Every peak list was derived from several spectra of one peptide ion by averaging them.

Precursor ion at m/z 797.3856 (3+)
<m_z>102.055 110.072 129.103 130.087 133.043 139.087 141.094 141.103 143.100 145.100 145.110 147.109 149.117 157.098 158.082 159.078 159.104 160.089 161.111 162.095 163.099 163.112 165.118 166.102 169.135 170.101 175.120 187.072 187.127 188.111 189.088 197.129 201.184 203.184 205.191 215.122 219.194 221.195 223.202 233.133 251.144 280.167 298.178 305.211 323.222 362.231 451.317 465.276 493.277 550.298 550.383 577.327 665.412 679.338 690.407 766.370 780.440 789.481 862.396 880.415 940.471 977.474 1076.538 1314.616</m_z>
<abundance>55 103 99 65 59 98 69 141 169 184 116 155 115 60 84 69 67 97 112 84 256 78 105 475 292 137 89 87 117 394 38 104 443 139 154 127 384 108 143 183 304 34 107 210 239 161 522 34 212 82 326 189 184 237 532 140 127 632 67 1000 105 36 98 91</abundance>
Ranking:
1. (+304.21)-GMGESNPVTGN(+0.98)TC(+57.02)DN(+0.98)VK(+304.21) 99%
Chemical formula: C83[13C]14H160N26[15N]2O37S2
Calculated mass: 2389.1351 Da
Share of listed intensity explained: 34%
Cleavages seen: 13 of 16
Protein: Outer membrane protein A (ompA, P0A910)
Protein positions: 299-315
Order not shown by the fragments: T9-T12
Peak labels: y1 (451.317) | y2 (550.383) | y3 (665.412) | y4 (780.440) | y5 (940.471) | y9 (1314.616) | b1 (362.231) | b2 (493.277) | b3 (550.298) | b4 (679.338) | b5 (766.370) | b6 (880.415) | b7 (977.474) | b8 (1076.538) | b6-H2O (862.396) | a2 (465.276) | internal PVT-H2O (280.167) | internal PVT (298.178) | imm E (102.055) | imm C(cam) (133.043) | cleaved tag (305.211)

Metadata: The sample was obtained from Escherichia coli. The data were collected using HCD fragmentation.